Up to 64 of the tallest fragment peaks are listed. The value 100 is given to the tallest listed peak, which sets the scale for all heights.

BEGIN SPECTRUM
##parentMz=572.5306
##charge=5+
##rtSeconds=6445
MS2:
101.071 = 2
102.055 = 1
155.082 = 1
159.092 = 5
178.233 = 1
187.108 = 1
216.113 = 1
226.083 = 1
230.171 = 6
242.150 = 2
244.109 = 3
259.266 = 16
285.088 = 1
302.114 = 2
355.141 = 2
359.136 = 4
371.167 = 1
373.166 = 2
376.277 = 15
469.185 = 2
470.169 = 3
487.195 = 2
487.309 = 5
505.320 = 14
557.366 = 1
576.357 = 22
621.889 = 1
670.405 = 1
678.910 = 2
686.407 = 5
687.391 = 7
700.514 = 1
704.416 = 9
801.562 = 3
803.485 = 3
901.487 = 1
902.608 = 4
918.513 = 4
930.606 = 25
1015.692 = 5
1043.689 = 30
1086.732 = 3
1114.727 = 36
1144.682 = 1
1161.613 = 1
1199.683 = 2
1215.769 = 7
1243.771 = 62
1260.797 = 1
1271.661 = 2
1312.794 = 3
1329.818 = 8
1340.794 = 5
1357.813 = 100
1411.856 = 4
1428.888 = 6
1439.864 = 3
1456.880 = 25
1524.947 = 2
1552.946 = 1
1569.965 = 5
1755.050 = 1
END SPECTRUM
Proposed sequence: (+229.16)-K(+229.16)LTELAENVLQGWDVQAEK(+229.16) (prob. 0.99)
Modifications: a TMT 6/10/11-plex tag on the N-terminus, a TMT 6/10/11-plex tag on K1 and a TMT 6/10/11-plex tag on K19; Calculated monoisotopic mass: 2857.6158 Da; Cleavages seen: 17 of 18; Protein match: Spore coat protein I (cotI, O34656); Position in protein: 29-47; Neutral mass: 2857.617 Da
Peak assignments:
1357.813 b8
1243.771 b7
1114.727 b6
1043.689 b5
1456.880 b9
930.606 b4
576.357 y3
376.277 y1
505.320 y2
704.416 y4
1329.818 a8
1215.769 a7
687.391 y4-NH3
230.171 tag ion
1428.888 a9
1015.692 a5
487.309 y2-H2O
1340.794 b8-NH3
1569.965 b10
686.407 y4-H2O
159.092 immonium W
902.608 a4
359.136 int. GWD
918.513 y6
1086.732 a6
1439.864 b9-NH3
801.562 b3
244.109 int. GW
803.485 y5
101.071 immonium Q
1271.661 y9-H2O
242.150 int. LQ
302.114 int. WD
487.195 int. QGWD
102.055 immonium E
1552.946 b10-NH3
1161.613 y8
216.113 int. GW-CO
670.405 b8-H2O++
1755.050 b12
700.514 b2
901.487 y6-NH3

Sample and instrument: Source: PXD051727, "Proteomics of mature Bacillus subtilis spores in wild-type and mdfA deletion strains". This one is from Bacillus subtilis PY79. Digestion enzyme: trypsin. The spectra were recorded on Orbitrap Fusion.